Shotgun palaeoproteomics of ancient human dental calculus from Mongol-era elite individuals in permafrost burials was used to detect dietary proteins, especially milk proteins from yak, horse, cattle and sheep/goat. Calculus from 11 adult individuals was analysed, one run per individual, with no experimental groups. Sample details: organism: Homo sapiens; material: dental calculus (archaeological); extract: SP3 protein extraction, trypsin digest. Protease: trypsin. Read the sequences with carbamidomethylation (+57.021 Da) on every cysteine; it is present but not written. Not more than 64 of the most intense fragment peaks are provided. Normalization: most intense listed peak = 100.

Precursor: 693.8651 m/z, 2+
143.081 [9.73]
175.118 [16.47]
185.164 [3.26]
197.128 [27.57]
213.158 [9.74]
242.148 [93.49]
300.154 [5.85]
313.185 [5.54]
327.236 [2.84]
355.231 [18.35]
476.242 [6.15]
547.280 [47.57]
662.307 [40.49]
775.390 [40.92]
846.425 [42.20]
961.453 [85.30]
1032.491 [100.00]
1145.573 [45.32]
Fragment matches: y1 +R = 175.118, y4 +ATE = 476.242, y5 +A = 547.280, y6 +D = 662.307, y7 +L = 775.390, y8 +A = 846.425, y9 +D = 961.453, y10 +A = 1032.491, y11 +L = 1145.573, b2 +AA = 143.081, b3 +V = 242.148, b4 +L = 355.231, a4 = 327.236, VL-CO internal = 185.164, VL internal = 213.158, LAD internal = 300.154
Top candidate: AAVLADALDAATER (prob. 99%)
Modified residues: none
Molecular formula: C58H99N17O22
Theoretical neutral mass: 1385.7151 Da
Error: +0.4 ppm
Matched intensity: 94%
Observed mass: 1385.716 Da
Residues whose order the peaks leave open: A11-E13